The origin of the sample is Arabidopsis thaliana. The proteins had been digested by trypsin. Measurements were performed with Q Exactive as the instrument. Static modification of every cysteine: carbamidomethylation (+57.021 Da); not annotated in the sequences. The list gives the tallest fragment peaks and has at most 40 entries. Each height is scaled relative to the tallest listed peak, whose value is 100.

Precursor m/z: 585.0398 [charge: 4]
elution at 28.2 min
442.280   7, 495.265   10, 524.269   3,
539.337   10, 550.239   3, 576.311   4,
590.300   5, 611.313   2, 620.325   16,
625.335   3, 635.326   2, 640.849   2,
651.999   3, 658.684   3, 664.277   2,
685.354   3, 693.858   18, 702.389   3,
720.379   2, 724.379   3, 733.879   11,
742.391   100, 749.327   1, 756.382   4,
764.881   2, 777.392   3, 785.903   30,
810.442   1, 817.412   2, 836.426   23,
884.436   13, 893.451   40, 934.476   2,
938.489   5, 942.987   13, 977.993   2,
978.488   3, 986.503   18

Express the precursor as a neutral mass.
Applying (m/z − 1.00728) × 4 yields 2336.130 Da.

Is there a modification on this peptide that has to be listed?
No, none.

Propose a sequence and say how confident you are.
MSFSVNTSPFSGREGKYVTSR [99%]

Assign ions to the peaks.
  495.265 y13+++
  524.269 y14+++
  611.313 y11-H2O++
  620.325 y11++
  625.335 y5
  685.354 y12-NH3++
  693.858 y12++
  733.879 y13-NH3++
  742.391 y13++
  749.327 b7-H2O
  777.392 y14-NH3++
  785.903 y14++
  810.442 y7
  836.426 y15++
  884.436 y16-H2O++
  893.451 y16++
  934.476 y17-NH3++
  942.987 y17++
  977.993 y18-NH3++
  978.488 y18-NH3++ isotope
  986.503 y18++

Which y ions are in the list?
y5, y7, y11, y12, y13, y14, y15, y16, y17 and y18.

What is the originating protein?
Putative elongation factor TypA-like SVR3, chloroplastic (SVR3, F4K410), residues 386 to 406 (not unique: other genes encoding it, 2).

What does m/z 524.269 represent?
What appears at m/z 524.269 is y14+++, namely the last 14 residues (SPFSGREGKYVTSR), charge 3+.